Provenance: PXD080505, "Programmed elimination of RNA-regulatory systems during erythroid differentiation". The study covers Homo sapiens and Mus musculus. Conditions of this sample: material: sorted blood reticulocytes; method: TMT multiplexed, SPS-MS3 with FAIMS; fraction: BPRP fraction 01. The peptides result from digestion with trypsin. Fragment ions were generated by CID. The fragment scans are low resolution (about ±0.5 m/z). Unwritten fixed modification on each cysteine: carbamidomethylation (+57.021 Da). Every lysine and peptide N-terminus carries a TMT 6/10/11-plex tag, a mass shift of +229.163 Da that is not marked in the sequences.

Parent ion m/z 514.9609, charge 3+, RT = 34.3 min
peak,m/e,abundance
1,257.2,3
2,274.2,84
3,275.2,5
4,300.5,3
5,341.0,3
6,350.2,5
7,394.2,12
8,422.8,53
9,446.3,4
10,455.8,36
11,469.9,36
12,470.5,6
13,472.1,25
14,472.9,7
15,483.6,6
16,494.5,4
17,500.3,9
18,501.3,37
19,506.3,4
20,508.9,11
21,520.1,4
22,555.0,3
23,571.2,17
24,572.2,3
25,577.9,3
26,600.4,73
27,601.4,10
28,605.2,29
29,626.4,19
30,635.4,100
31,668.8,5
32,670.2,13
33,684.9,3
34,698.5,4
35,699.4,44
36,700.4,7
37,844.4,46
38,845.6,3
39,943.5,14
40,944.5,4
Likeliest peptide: TAVVVGT[Dehydrated]VTDDVR (85%)
Modified residues: dehydration on T7; Precursor mass error: -0.5 ppm; Bond coverage: 9 of 12
Peak assignments:
mz,ion
635.4,b11++
274.2,y2
600.4,b4
422.8,y8++
844.4,y8
699.4,b5
501.3,b3
469.9,b8++
605.2,y5
472.1,y9++
626.4,b11-H2O++
571.2,y11++
943.5,y9
394.2,y7++
508.9,precursor-H2O+++
601.4,b4 iso1
700.4,b5 iso1
944.5,y9 iso1
577.9,b10++
845.6,y8 iso1
257.2,y2-NH3
684.9,b12++